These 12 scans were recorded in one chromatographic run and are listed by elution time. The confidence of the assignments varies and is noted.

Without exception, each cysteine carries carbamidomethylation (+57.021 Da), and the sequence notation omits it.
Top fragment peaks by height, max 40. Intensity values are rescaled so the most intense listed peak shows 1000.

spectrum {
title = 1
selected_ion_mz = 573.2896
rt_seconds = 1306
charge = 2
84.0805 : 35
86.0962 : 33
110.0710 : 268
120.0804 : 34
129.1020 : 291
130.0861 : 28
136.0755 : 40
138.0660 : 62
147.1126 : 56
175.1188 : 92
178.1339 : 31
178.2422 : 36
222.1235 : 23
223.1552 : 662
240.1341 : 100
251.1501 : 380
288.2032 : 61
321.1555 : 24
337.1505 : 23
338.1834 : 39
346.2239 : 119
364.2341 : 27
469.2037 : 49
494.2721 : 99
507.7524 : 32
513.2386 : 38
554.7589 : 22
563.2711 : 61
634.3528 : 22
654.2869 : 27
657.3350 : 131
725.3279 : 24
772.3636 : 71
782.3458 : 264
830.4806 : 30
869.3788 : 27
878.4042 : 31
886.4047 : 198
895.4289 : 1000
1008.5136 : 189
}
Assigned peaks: 175.1188 -> y1+ +R, 654.2869 -> y5+, 725.3279 -> y6+ +A, 782.3458 -> y7+ +G, 895.4289 -> y8+ +L, 1008.5136 -> y9+ +I, 251.1501 -> b2+ +HI, 364.2341 -> b3+ +L, 878.4042 -> y8-NH3+, 346.2239 -> b3-H2O+, 223.1552 -> a2+, 86.0962 -> immonium L/I, 110.0710 -> immonium H
Interpretation: HILGAM(diox)TTNR, 85% / something else, 15%
Chemical formula: C46H80N16O16S; Precursor error: -1.1 ppm; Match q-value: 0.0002

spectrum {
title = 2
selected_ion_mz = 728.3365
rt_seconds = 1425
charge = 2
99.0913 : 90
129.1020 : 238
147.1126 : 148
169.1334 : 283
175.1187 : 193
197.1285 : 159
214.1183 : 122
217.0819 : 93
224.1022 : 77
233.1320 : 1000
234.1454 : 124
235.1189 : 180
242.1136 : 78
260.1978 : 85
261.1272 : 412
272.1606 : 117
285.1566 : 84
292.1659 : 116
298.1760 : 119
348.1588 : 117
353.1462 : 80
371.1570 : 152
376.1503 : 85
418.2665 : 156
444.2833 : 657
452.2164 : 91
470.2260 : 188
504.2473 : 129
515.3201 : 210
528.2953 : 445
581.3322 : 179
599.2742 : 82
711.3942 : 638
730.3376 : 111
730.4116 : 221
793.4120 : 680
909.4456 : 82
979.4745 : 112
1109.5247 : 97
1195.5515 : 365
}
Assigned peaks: 147.1126 -> y1+ +K, 418.2665 -> y3+ +KE(me), 581.3322 -> y4+ +Y, 793.4120 -> y6+ +PD, 979.4745 -> y8+ +AD, 1195.5515 -> y10+ +SE, 261.1272 -> b2+ +M(ox)L, 348.1588 -> b3+ +S, 129.1020 -> y1-H2O+, 272.1606 -> y2-H2O+, 197.1285 -> b2-CH4SO+, 233.1320 -> a2+, 376.1503 -> int. PDY, 504.2473 -> int. PDYK
Interpretation: M(ox)LSEADPDYKE(me)K, 90%
Chemical formula: C62H98N14O24S; Precursor error: -1.0 ppm; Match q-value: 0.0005

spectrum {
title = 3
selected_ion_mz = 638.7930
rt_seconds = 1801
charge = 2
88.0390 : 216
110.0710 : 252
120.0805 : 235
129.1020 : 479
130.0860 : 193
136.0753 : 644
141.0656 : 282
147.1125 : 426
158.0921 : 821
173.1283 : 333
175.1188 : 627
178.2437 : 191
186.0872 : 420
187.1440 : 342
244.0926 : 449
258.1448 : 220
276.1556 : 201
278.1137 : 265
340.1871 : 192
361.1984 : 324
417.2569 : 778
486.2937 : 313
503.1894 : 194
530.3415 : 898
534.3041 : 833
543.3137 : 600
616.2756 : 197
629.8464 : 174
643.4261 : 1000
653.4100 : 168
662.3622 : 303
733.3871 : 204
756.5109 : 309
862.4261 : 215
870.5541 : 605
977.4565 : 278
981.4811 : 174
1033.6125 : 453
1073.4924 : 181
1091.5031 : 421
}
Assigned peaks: 147.1125 -> y1+ +K, 276.1556 -> y2+ +E, 486.2937 -> y4+ +PL, 543.3137 -> y5+ +G, 733.3871 -> y6+ +W(kyn), 862.4261 -> y7+ +E, 977.4565 -> y8+ +D, 1091.5031 -> y9+ +N, 186.0872 -> b2+ +NA, 129.1020 -> y1-H2O+, 130.0860 -> y1-NH3+, 258.1448 -> y2-H2O+, 1073.4924 -> y9-H2O+, 158.0921 -> a2+, 340.1871 -> int. PLE, 88.0390 -> immonium D
Interpretation: NANDEW(kyn)GPLEK, 90%
Chemical formula: C54H81N15O21; Precursor error: -1.3 ppm; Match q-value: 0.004

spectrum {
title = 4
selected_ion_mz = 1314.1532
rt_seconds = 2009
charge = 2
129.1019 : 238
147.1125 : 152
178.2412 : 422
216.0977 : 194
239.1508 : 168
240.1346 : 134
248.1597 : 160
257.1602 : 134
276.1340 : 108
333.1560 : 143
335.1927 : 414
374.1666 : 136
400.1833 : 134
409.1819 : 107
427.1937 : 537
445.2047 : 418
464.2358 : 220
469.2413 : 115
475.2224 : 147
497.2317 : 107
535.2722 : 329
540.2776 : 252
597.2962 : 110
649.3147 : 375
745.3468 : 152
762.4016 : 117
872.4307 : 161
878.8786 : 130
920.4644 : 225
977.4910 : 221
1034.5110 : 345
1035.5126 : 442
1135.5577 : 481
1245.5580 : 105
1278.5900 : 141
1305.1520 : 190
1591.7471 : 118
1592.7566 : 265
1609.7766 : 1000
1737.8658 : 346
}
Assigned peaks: 147.1125 -> y1+ +K, 248.1597 -> y2+ +T, 335.1927 -> y3+ +S, 464.2358 -> y4+ +E, 535.2722 -> y5+ +A, 649.3147 -> y6+ +N, 762.4016 -> y7+ +L, 920.4644 -> y9+ +GT, 977.4910 -> y10+ +G, 1034.5110 -> y11+ +G, 1135.5577 -> y12+ +T, 1609.7766 -> y16+, 1737.8658 -> y17+ +K, 1035.5126 -> y20++ +GFQ, 374.1666 -> b4+, 445.2047 -> b5+ +A, 129.1019 -> y1-H2O+, 1591.7471 -> y16-H2O+, 1592.7566 -> y16-NH3+, 427.1937 -> b5-H2O+, 540.2776 -> b6-H2O+, 597.2962 -> b7-H2O+, 745.3468 -> b8-NH3+, 872.4307 -> b9-H2O+, 1305.1520 -> precursor-H2O++, 216.0977 -> int. TN, 257.1602 -> int. QK, 276.1340 -> int. FQ, 333.1560 -> int. GFQ, 475.2224 -> int. P(ox)M(ox)TI
Interpretation: GTNTAIGFQKP(ox)M(ox)TITGGGTLNAESTK, 70% / something else, 30%

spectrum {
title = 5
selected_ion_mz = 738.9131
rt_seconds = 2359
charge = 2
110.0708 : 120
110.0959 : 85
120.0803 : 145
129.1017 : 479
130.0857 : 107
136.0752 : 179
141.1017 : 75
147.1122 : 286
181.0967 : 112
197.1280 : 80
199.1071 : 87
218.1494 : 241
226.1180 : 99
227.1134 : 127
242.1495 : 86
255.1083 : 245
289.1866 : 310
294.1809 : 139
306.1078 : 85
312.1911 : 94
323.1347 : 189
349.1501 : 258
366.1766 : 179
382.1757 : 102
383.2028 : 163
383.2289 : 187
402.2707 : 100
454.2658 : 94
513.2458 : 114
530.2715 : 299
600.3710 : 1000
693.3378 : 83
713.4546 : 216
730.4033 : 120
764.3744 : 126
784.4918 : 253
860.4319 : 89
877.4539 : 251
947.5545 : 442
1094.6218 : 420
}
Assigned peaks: 147.1122 -> y1+ +K, 218.1494 -> y2+ +A, 289.1866 -> y3+ +A, 402.2707 -> y4+ +I, 600.3710 -> y6+ +PT, 713.4546 -> y7+ +I, 784.4918 -> y8+ +A, 947.5545 -> y9+ +Y, 1094.6218 -> y10+ +F, 255.1083 -> b2+ +(+26)-NN, 383.2028 -> b3+ +K, 530.2715 -> b4+ +F, 693.3378 -> b5+ +Y, 764.3744 -> b6+ +A, 877.4539 -> b7+ +I, 129.1017 -> y1-H2O+, 130.0857 -> y1-NH3+, 366.1766 -> b3-NH3+, 513.2458 -> b4-NH3+, 860.4319 -> b7-NH3+, 227.1134 -> a2+, 730.4033 -> precursor-NH3++, 181.0967 -> int. PT-H2O, 199.1071 -> int. PT, 294.1809 -> int. IPT-H2O, 312.1911 -> int. IPT, 382.1757 -> int. FYA, 383.2289 -> int. AIPT, 454.2658 -> int. PTIAA, 120.0803 -> immonium F, 136.0752 -> immonium Y
Interpretation: (+26)-NNKFYAIPTIAAK, 90%
Precursor error: -1.4 ppm; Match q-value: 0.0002

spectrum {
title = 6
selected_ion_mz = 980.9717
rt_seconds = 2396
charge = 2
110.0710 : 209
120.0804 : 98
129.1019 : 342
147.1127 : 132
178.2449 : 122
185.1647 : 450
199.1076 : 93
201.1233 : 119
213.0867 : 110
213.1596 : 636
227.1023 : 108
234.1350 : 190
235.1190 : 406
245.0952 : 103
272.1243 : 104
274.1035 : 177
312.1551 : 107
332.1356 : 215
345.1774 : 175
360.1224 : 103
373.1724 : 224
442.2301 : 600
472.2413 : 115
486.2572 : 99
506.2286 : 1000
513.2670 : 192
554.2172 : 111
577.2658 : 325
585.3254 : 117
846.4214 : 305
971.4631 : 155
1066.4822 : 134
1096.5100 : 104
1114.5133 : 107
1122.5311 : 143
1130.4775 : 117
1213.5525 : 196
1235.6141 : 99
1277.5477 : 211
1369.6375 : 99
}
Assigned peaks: 147.1127 -> y1+ +K, 846.4214 -> y7+, 1122.5311 -> y9+ +FE, 1235.6141 -> y10+ +L, 235.1190 -> b2+ +HP, 1114.5133 -> b9+, 129.1019 -> y1-H2O+, 332.1356 -> b3-H2O+, 1096.5100 -> b9-H2O+, 971.4631 -> precursor-H2O++, 312.1551 -> int. PDV, 373.1724 -> int. DEK, 110.0710 -> immonium H, 120.0804 -> immonium F
Interpretation: HPDVFELFEPTEDEKK via the M+1 peak, 90%
Chemical formula: C89H130N20O30; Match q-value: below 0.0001

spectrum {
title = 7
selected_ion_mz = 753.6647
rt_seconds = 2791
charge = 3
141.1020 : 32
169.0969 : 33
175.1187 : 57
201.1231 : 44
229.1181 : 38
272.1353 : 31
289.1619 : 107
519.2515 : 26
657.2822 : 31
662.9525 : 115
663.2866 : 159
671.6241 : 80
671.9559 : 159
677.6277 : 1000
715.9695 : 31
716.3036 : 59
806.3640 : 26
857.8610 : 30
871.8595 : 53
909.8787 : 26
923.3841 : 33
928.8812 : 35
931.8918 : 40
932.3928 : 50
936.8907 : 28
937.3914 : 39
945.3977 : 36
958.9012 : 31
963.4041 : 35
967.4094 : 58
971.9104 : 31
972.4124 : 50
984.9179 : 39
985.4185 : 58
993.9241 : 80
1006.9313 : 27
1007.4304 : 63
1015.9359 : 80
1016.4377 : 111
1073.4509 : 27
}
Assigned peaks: 175.1187 -> y1+ +R, 289.1619 -> y2+ +N, 519.2515 -> y4+ +TE, 931.8918 -> y15++, 967.4094 -> y16++ +A, 1015.9359 -> y17++ +P, 677.6277 -> y17+++, 1073.4509 -> y18++ +D, 715.9695 -> y18+++, 229.1181 -> b2+ +ID, 272.1353 -> y2-NH3+, 923.3841 -> y15-NH3++, 958.9012 -> y16-NH3++, 1006.9313 -> y17-H2O++, 1007.4304 -> y17-NH3++, 201.1231 -> a2+, 716.3036 -> y18+++ 13C, 932.3928 -> y15++ 13C, 1016.4377 -> y17++ 13C
Interpretation: IDPAANQIWWGYGTETENR and a calcium ion in place of two protons (+37.947 Da), position not fixed by the fragments, 40% / something else, 60%

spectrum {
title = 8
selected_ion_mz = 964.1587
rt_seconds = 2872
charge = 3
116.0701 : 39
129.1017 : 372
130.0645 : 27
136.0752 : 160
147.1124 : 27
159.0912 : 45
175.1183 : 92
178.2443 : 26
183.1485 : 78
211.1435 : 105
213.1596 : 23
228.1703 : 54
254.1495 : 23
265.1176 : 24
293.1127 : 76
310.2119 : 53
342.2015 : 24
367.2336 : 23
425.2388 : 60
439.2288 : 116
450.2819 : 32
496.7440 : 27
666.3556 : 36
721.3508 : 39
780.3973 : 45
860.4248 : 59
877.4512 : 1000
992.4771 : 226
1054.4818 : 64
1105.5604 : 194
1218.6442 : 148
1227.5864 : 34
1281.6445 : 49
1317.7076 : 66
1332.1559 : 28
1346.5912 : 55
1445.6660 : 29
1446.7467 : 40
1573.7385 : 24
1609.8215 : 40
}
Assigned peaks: 175.1183 -> y1+ +R, 450.2819 -> y3+ +FK, 666.3556 -> y5+ +SE, 780.3973 -> y6+ +N, 877.4512 -> y7+ +P, 439.2288 -> y7++, 992.4771 -> y8+ +D, 496.7440 -> y8++, 1105.5604 -> y9+ +L, 1218.6442 -> y10+ +L, 1317.7076 -> y11+ +V, 1446.7467 -> y12+ +E, 1609.8215 -> y13+ +Y, 1332.1559 -> y22++, 228.1703 -> b2+ +VK, 1281.6445 -> b11+, 1573.7385 -> b13+ +YE, 860.4248 -> y7-NH3+, 211.1435 -> b2-NH3+, 213.1596 -> int. LV, 265.1176 -> int. EY-CO, 293.1127 -> int. EY, 310.2119 -> int. PLV, 342.2015 -> int. EVL, 425.2388 -> int. PLVD, 136.0752 -> immonium Y, 159.0912 -> immonium W
Interpretation: VKPLVDE(me)NGWEYEVLLDPNSEFKR, 40% / VKPLVDENGWE(me)YEVLLDPNSEFKR, 35% / VKPLVD(me)ENGWEYEVLLDPNSEFKR, 10% / something else, 15%
The site of the modification is ambiguous.

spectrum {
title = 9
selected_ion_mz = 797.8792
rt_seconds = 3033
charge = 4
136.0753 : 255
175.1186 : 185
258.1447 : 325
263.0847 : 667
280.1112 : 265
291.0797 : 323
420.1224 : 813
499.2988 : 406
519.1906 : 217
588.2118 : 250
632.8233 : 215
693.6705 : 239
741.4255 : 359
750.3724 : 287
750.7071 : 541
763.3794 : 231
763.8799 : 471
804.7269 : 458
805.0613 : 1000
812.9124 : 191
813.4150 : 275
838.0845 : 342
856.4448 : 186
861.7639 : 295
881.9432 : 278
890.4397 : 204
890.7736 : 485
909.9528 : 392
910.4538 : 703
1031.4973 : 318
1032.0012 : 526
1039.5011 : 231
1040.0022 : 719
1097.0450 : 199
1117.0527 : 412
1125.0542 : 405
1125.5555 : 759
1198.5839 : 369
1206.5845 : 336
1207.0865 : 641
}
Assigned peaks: 175.1186 -> y1+ +R, 499.2988 -> y4+ +PIN, 741.4255 -> y6+ +LE, 856.4448 -> y7+ +D, 632.8233 -> y10++ +HRD, 763.8799 -> y12++ +FN(deam), 813.4150 -> y13++ +V, 881.9432 -> y14++ +H, 910.4538 -> y15++ +G, 1032.0012 -> y17++ +GW, 1117.0527 -> y19++ +GL, 1198.5839 -> y20++ +Y, 280.1112 -> a2+, 258.1447 -> int. VSA, 136.0753 -> immonium Y
Interpretation: CFEVSAVYGLGWGHVFN(deam)HRDDLEPINR, 40% / something else, 60%

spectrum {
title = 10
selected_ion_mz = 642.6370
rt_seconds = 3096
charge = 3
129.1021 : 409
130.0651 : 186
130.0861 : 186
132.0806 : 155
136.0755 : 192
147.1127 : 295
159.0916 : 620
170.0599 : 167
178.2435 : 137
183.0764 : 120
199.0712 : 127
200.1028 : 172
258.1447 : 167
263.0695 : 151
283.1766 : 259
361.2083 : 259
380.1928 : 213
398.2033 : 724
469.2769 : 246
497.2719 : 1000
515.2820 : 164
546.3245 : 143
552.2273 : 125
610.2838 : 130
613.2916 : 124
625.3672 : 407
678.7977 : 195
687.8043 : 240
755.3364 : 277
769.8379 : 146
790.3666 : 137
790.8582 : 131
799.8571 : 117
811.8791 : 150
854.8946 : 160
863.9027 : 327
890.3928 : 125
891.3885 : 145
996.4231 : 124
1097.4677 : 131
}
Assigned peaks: 147.1127 -> y1+ +K, 790.3666 -> y13++, 863.9027 -> y14++ +F, 200.1028 -> b2+ +AQ, 129.1021 -> y1-H2O+, 130.0861 -> y1-NH3+, 258.1447 -> y2-H2O+, 854.8946 -> y14-H2O++, 183.0764 -> b2-NH3+, 136.0755 -> immonium Y
Interpretation: AQFNVVYNEAISYLEK and a calcium ion in place of two protons (+37.947 Da), position not fixed by the fragments, 40% / something else, 60%

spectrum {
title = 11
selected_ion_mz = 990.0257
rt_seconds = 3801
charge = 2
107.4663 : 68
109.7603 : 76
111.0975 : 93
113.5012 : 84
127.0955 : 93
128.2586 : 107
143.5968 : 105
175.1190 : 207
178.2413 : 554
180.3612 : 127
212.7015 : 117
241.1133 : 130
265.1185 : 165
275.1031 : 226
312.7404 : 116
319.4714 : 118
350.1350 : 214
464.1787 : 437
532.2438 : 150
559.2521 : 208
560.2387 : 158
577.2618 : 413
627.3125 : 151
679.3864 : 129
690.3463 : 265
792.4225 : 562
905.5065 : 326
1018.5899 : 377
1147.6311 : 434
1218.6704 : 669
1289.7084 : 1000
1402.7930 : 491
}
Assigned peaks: 175.1190 -> y1+ +R, 792.4225 -> y7+, 905.5065 -> y8+ +L, 1018.5899 -> y9+ +L, 1147.6311 -> y10+ +E, 1218.6704 -> y11+ +A, 1289.7084 -> y12+ +A, 1402.7930 -> y13+ +L, 350.1350 -> b3+ +(ac)-SYG, 464.1787 -> b4+ +N, 577.2618 -> b5+ +L, 690.3463 -> b6+ +L, 275.1031 -> b2-H2O+, 559.2521 -> b5-H2O+, 560.2387 -> b5-NH3+, 265.1185 -> a2+
Interpretation: (ac)-SYGNLLAAELLTSSLQTR, 85% / something else, 15%
Chemical formula: C86H143N23O30; Precursor error: -0.1 ppm; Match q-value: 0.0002

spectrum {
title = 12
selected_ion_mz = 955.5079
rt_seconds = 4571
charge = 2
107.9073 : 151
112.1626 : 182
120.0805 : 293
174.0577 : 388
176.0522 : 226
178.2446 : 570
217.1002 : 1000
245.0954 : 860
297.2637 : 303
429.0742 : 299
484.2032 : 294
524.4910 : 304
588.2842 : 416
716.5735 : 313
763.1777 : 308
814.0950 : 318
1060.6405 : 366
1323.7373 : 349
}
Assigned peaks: 1060.6405 -> y10+, 174.0577 -> b1+ +(+26)-M(ox), 245.0954 -> b2+ +A, 588.2842 -> b5+ +PFV, 217.1002 -> a2+, 120.0805 -> immonium F
Interpretation: (+26)-M(ox)APFVDFPIIFASALTK, 40% / something else, 60%

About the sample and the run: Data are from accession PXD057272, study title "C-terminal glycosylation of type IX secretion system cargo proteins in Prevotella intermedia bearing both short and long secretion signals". Source species: Prevotella intermedia ATCC 25611 = DSM 20706. Sample details: strain: ATCC 25611; medium: brain-heart infusion and tryptic soy broth with hemin, vitamin K and cysteine; time: 24 h growth. The protein sample was treated with trypsin for digestion. The instrument was Orbitrap Fusion Lumos.